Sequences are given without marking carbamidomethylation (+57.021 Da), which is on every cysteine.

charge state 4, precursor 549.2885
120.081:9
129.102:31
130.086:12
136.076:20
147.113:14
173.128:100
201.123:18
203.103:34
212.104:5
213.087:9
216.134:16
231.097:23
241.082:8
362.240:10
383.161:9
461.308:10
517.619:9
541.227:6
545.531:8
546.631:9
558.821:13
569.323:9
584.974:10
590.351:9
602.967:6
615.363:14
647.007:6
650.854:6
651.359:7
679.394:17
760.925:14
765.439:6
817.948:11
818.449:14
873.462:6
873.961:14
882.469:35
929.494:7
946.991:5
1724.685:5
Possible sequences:
#1 SLTEENYQLRQELEVSKK [0.99]
Modified residues: none
Chemical formula: C94H156N26O34
Calculated monoisotopic mass: 2193.1277 Da
Precursor error: -1.3 ppm
Bond coverage: 12 of 17
Measured neutral mass: 2193.125 Da
Stretches of unproven order: S1-L2, R10-L13, S16-K17
Ions assigned:
173.128 → a2
882.469 → y14²⁺
203.103 → internal-TE-CO
129.102 → y1-H2O
231.097 → internal-TE
136.076 → Y immonium
201.123 → b2
679.394 → y11²⁺
216.134 → internal-SK
760.925 → y12²⁺
873.961 → y14-NH3²⁺
818.449 → y13²⁺ M+1
147.113 → y1
615.363 → y10²⁺
558.821 → y9²⁺
130.086 → y1-NH3
817.948 → y13²⁺
461.308 → y4
362.240 → y3
590.351 → y5
213.087 → internal-TE-H2O
873.462 → y14-H2O²⁺
946.991 → y15²⁺

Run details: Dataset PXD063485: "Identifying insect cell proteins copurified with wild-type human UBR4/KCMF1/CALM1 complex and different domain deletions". The sample was prepared from Trichoplusia ni. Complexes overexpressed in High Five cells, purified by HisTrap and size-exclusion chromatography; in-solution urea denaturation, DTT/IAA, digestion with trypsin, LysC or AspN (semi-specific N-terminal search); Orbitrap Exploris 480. Conditions of this sample: strain: High Five cells; material: purified recombinant human UBR4/KCMF1/CALM1 complex with copurified insect proteins; extract: HisTrap affinity and size-exclusion purification. Digested with trypsin. Tandem mass spectra were obtained on Orbitrap Exploris 480 by means of HCD fragmentation.